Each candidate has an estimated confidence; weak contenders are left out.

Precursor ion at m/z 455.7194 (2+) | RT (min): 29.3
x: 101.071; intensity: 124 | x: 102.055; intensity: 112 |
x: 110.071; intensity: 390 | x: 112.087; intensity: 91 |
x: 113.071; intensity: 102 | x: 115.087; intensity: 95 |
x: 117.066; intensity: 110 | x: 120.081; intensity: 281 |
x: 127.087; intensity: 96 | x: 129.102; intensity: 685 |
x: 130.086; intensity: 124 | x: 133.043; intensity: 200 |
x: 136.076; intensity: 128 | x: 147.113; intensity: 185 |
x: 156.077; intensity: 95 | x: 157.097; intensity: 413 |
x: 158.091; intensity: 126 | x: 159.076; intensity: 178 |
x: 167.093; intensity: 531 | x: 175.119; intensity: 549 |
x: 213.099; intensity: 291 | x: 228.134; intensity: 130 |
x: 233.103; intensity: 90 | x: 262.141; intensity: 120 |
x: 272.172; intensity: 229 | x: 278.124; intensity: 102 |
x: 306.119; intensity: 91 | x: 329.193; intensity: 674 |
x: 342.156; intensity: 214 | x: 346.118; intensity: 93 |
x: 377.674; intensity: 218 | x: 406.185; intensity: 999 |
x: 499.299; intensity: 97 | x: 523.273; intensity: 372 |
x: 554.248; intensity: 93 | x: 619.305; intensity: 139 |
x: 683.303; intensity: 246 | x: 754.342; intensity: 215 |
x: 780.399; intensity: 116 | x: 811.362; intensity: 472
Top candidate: VGAC(cam)H(cam)GPR [strong, 90%]
Theoretical neutral mass: 909.4239 Da
Explained intensity: 66%
Backbone bonds with an ion: 7 of 7
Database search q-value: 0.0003
Measured neutral mass: 909.424 Da
Residues whose order the peaks leave open: none
Peak identities:
- 110.071: Imm-H
- 112.087: Imm-R-NH3
- 129.102: a2
- 133.043: Imm-C(cam)
- 157.097: b2
- 158.091: y1-NH3
- 175.119: y1
- 228.134: b3
- 262.141: y4²⁺
- 272.172: y2
- 329.193: y3
- 342.156: y5²⁺
- 377.674: y6²⁺
- 406.185: y7²⁺
- 523.273: y4
- 683.303: y5
- 754.342: y6
- 811.362: y7

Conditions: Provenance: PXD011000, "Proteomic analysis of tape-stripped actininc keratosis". Organism: Homo sapiens. Sample conditions: material: skin stratum corneum (tape strip); clinical group: actinic keratosis lesion. Proteins were subjected to digestion with trypsin. Instrument and fragmentation method: Q Exactive, HCD.